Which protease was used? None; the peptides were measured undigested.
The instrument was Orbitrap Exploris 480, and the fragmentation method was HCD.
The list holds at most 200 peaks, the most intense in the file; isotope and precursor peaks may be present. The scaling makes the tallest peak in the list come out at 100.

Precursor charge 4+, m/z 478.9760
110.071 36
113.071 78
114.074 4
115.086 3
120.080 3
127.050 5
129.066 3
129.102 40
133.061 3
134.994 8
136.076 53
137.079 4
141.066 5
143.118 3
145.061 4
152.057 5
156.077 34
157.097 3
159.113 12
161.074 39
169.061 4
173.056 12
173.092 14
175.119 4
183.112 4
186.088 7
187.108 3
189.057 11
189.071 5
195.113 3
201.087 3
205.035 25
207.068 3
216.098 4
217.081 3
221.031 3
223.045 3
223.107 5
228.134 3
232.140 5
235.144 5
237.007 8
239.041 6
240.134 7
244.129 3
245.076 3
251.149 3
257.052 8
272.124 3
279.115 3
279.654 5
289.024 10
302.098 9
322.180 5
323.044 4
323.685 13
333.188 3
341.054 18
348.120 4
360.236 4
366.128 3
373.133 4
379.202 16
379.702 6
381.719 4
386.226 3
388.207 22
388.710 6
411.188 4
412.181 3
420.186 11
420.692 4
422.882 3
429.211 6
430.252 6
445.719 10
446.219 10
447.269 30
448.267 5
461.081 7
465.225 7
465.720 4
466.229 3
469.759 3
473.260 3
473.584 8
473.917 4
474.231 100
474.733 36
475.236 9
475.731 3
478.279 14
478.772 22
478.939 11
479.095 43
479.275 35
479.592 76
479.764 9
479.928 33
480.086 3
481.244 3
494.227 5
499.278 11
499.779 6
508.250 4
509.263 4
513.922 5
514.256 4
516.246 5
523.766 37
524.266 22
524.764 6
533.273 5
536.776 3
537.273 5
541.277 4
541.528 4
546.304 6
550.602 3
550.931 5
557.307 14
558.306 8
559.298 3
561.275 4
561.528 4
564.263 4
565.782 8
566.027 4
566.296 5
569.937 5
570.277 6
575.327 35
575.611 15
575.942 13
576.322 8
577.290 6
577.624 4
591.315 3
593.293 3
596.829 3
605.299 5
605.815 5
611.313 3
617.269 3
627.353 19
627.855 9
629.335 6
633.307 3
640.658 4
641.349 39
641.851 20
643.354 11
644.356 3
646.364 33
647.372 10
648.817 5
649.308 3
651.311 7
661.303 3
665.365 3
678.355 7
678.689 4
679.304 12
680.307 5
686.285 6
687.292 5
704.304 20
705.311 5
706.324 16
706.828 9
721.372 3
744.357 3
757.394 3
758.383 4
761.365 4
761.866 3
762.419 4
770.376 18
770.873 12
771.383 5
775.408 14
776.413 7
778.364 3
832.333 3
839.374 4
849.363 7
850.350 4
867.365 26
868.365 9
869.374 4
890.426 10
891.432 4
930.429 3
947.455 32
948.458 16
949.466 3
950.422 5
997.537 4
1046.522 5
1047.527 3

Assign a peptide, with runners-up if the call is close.
* GMGQKDSYVGDEAQSKRG [99%]

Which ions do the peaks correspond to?
129.102,internal-VG-CO
136.076,imm. Y
137.079,imm. Y M+1
145.061,internal-GD-CO
157.097,internal-VG
161.074,a2
173.056,internal-GD
173.092,internal-EA-CO
186.088,internal-GQ
189.071,b2
201.087,internal-EA
216.098,internal-QS
217.081,internal-DE-CO
232.140,y2
244.129,internal-KD
245.076,internal-DE
272.124,internal-VGD
279.654,y5-NH3(2+)
302.098,internal-GDE
323.685,y6(2+)
348.120,internal-DSY-H2O
360.236,y3
366.128,internal-DSY
373.133,internal-GDEA
379.202,y7-H2O(2+)
379.702,y7-H2O(2+) M+1
388.207,y7(2+)
388.710,y7(2+) M+1
429.211,internal-GQKD
445.719,y8(2+)
446.219,y8(2+) M+1
447.269,y4
465.225,y9-H2O(2+)
465.720,y9-NH3(2+)
474.231,y9(2+)
474.733,y9(2+) M+1
475.236,y9(2+) M+2
494.227,internal-KDSY
513.922,y14(3+)
514.256,y14(3+) M+1
523.766,y10(2+)
524.266,y10(2+) M+1
524.764,y10(2+) M+2
575.327,y5
575.611,y16(3+)
575.942,y16(3+) M+1
605.299,y11(2+)
617.269,b6
629.335,y6-NH3
646.364,y6
647.372,y6 M+1
648.817,y12(2+)
686.285,b7-H2O
687.292,b7-H2O M+1
704.304,b7
705.311,b7 M+1
706.324,y13(2+)
706.828,y13(2+) M+1
757.394,y7-H2O
758.383,y7-NH3
761.365,y14-H2O(2+)
761.866,y14-H2O(2+) M+1
770.376,y14(2+)
770.873,y14(2+) M+1
775.408,y7
776.413,y7 M+1
839.374,a8
849.363,b8-H2O
867.365,b8
868.365,b8 M+1
869.374,b8 M+2
890.426,y8
891.432,y8 M+1
930.429,y9-NH3
947.455,y9
948.458,y9 M+1
949.466,y9 M+2
1046.522,y10
1047.527,y10 M+1

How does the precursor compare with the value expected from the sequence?
The calculated m/z comes out at 478.9759, for an error of +0.2 ppm.

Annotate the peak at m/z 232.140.
Assignment for m/z 232.140: y2, i.e. the last 2 residues (RG), charge 1+.

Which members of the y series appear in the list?
y2, y3, y4, y5, y6, y7, y8, y9, y10, y11, y12, y13, y14 and y16.